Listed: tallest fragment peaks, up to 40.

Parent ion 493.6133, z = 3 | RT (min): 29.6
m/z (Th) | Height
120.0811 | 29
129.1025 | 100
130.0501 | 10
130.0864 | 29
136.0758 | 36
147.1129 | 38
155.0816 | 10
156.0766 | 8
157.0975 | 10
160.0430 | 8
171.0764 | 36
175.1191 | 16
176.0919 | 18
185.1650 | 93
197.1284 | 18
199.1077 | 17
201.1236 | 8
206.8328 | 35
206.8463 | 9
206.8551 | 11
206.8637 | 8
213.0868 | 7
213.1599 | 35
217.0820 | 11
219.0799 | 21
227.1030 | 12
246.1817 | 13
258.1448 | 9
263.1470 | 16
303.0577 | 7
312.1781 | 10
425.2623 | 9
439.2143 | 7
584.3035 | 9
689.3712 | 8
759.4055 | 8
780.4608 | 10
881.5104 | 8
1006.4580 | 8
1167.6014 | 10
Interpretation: VLVGDGGTGKTTFVK (almost certain)
Calculated monoisotopic mass: 1477.8140 Da
Mass error: +2.7 ppm
Backbone bonds with an ion: 7 of 14
Source protein: GTP-binding nuclear protein Ran (RAN, P62826)
Protein's organism: Homo sapiens
Assignments: immonium F 120.0811, y1-H2O+ 129.1025, y1-NH3+ 130.0864, y1+ 147.1129, a2+ 185.1650, y3++ 197.1284, b2+ 213.1599, y2+ 246.1817, y12++ 584.3035, y7+ 780.4608, y8+ 881.5104, y12+ 1167.6014

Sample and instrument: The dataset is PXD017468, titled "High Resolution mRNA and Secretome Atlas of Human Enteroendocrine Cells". This sample is of Homo sapiens origin. Experimental condition: material: organoid conditioned medium; treatment: forskolin; dose: 10 µM; time: 24 h secretion after 5 days differentiation; extract: 10 kDa filtrate, endogenous peptides. Proteins were cut into peptides with trypsin. Spectra were recorded on Q Exactive HF using HCD fragmentation.